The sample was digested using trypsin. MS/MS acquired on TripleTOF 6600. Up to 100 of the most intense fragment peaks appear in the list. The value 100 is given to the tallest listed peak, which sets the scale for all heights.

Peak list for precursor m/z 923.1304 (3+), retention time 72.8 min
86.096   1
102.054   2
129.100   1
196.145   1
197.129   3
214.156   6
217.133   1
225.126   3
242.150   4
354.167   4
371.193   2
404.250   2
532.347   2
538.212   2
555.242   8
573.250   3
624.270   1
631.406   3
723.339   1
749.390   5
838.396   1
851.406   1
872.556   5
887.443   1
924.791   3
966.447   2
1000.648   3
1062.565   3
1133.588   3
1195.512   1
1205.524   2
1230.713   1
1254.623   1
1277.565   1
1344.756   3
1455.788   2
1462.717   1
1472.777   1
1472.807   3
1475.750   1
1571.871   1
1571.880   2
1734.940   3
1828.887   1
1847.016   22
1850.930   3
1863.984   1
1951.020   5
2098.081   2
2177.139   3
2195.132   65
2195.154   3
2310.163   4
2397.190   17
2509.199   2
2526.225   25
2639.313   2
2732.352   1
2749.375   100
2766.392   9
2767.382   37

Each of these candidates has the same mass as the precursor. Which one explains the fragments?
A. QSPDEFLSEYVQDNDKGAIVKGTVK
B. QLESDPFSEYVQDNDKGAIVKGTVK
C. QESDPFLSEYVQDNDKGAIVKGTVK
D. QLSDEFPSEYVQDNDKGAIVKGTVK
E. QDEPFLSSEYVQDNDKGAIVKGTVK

Answer: B (QLESDPFSEYVQDNDKGAIVKGTVK). b and y ions matched to peaks: 12 for A, 20 for B, 12 for C, 16 for D and 12 for E.

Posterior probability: 0.99
What each peak is: 86.096 is imm. L/I, 102.054 is imm. E, 129.100 is y1-18, 214.156 is a2, 225.126 is b2-17, 242.150 is b2, 354.167 is b3-17, 371.193 is b3, 404.250 is y4, 532.347 is y5, 555.242 is b5-18, 573.250 is b5, 624.270 is int PFSEY, 631.406 is y6, 723.339 is int PFSEYV, 872.556 is y9, 1000.648 is y10, 1254.623 is y23-18^2+, 1277.565 is b11-18, 1344.756 is y13, 1455.788 is y14-17, 1472.807 is y14, 1571.871 is y15, 1734.940 is y16, 1863.984 is y17, 1951.020 is y18, 2098.081 is y19, 2177.139 is y20-18, 2195.132 is y20, 2310.163 is y21, 2397.190 is y22, 2509.199 is y23-17, 2526.225 is y23, 2639.313 is y24, 2767.382 is precursor